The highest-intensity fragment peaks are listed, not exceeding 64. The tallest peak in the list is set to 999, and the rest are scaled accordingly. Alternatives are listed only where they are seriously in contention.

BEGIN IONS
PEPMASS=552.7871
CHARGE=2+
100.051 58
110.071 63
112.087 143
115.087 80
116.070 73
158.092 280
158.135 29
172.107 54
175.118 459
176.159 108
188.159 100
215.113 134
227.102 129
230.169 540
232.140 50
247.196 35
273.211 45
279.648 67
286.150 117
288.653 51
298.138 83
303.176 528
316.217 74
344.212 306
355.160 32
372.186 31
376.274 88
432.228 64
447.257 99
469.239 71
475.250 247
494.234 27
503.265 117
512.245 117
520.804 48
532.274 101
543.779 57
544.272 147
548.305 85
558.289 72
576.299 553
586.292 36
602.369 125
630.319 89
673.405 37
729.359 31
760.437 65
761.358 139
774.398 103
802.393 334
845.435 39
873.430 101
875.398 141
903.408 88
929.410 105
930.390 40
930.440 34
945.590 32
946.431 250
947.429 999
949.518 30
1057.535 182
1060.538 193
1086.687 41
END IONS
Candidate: (tmt)-NMTPEAGR, very strong, 99%
Modifications: a TMT 6/10/11-plex tag on the N-terminus
Precursor mass error: +0.0 ppm
Matched intensity: 57%
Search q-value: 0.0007
Fragment assignments: 576.299 -> b3, 230.169 -> cleaved tag, 303.176 -> y3, 175.118 -> y1, 802.393 -> b5, 344.212 -> b1, 158.092 -> y1-NH3, 475.250 -> b2, 544.272 -> prec-NH3(2+), 112.087 -> imm R-NH3, 761.358 -> y7, 215.113 -> y2-NH3, 227.102 -> int. PE, 512.245 -> y5-NH3, 286.150 -> y3-NH3, 774.398 -> a5, 873.430 -> b6, 447.257 -> a2, 630.319 -> y6, 548.305 -> a3, 298.138 -> int. PEA, 316.217 -> a1, 558.289 -> b3-H2O, 543.779 -> prec-H2O(2+), 232.140 -> y2, 845.435 -> a6, 355.160 -> int. PEAG

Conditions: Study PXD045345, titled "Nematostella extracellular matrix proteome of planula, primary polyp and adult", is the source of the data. The sample under study is from Nematostella vectensis. Recorded for this sample: material: decellularized mesoglea (extracellular matrix). The protease here was trypsin. Spectrometer: Q Exactive.